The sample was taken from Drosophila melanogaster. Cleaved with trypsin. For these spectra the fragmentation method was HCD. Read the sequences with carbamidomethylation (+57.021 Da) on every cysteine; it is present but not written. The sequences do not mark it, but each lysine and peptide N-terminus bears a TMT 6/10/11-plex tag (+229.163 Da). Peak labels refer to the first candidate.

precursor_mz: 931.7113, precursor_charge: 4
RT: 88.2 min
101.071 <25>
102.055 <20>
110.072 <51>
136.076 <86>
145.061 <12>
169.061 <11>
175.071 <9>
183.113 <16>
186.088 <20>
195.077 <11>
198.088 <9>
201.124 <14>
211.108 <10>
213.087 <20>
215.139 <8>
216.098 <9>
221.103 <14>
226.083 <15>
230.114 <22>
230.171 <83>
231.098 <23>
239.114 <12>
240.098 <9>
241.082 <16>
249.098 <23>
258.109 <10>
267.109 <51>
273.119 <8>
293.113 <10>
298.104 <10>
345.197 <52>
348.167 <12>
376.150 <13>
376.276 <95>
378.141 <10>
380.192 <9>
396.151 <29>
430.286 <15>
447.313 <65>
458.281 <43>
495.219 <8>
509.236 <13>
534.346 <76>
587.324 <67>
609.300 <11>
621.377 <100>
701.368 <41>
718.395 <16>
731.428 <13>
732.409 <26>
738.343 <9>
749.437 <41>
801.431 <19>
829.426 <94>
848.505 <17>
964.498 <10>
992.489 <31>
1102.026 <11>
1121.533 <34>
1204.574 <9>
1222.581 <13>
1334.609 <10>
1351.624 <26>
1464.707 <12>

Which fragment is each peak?
mz,ion
621.377,y_4
376.276,y_1
829.426,b_5
136.076,imm(Y)
230.171,whole tag
534.346,y_3
587.324,b_3
447.313,y_2
345.197,b_1
267.109,EH internal
110.072,imm(H)
458.281,b_2
701.368,b_4
749.437,y_5
1121.533,b_7
992.489,b_6
396.151,EHE internal
732.409,y_5-NH3
1351.624,b_9
101.071,imm(Q)
231.098,ET internal
249.098,EH-H2O internal
230.114,TQ internal
102.055,imm(E)
213.087,ET-H2O internal
186.088,GQ internal
801.431,a_5
848.505,y_6
430.286,a_2
509.236,IEHE internal
731.428,y_5-H2O
1222.581,b_8
1464.707,b_10
145.061,SG internal
239.114,EH-CO internal
378.141,EHE-H2O internal
293.113,YE internal
258.109,QE internal
964.498,a_6
1204.574,b_8-H2O
380.192,IEH internal
198.088,QS-H2O internal
216.098,QS internal
240.098,QE-H2O internal
175.071,SS internal
215.139,IT internal
273.119,SGQ internal
495.219,EHEV internal

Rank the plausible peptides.
1. DIENQYETQ[+0.9840]ITQIEHEVSSSGQEVQSSAK - 98%

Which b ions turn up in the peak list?
b1, b2, b3, b4, b5, b6, b7, b8, b9 and b10.

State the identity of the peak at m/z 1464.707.
m/z 1464.707 is labelled b_10, which refers to the first 10 residues (DIENQYETQI), charge 1+.

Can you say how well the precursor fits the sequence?
The m/z calculates to 931.7114, so the error is -0.1 ppm.

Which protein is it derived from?
Keratin, type I cytoskeletal 9 (KRT9, P35527, Homo sapiens), residues 340 to 368.